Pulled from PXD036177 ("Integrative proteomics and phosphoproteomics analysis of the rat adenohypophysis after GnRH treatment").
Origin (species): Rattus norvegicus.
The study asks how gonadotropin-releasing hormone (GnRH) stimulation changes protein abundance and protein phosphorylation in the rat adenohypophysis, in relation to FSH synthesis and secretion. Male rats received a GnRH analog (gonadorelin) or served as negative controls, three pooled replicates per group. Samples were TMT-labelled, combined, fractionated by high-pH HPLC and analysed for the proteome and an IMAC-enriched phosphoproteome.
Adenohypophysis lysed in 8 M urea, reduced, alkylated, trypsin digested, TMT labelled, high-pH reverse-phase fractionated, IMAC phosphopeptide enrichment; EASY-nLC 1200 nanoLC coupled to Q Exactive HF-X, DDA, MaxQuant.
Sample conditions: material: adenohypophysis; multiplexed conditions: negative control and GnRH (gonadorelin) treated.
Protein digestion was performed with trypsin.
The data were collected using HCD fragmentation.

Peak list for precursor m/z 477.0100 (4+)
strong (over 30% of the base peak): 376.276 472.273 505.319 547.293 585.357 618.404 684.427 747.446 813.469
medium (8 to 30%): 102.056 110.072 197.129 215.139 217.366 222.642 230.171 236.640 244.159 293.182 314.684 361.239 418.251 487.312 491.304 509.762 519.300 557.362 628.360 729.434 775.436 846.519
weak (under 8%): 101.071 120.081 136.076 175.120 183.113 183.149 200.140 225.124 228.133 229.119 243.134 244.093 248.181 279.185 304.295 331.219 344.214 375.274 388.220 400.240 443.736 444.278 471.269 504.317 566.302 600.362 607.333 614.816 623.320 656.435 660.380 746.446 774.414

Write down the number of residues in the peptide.
A total of 12 residues.

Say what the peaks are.
376.276	y_1 +K[TMT6plex]
491.304	y_2 +D
628.360	y_3 +H
314.684	y_3++
775.436	y_4 +F
388.220	y_4++
509.762	y_6++ +DQ
566.302	y_7++ +L
623.320	y_8++ +N
331.219	b_1 +[TMT6plex]-T
418.251	b_2 +S
547.293	b_3 +E
660.380	b_4 +L
774.414	b_5 +N
443.736	y_5-NH3++
614.816	y_8-NH3++
400.240	b_2-H2O
519.300	a_3
101.071	imm Q
102.056	imm E
110.072	imm H
120.081	imm F
230.171	cleaved tag

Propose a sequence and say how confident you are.
[TMT6plex]-TSELNLDQFHDK[TMT6plex] (99%)
Apparently also in the isolation window: [TMT6plex]-NQLVEIEK[TMT6plex] (3+, m/z 477.63): b_2 472.273, y_2 505.319, b_3 585.357, y_3 618.404, b_4 684.427, y_4 747.446, b_5 813.469, y_5 846.519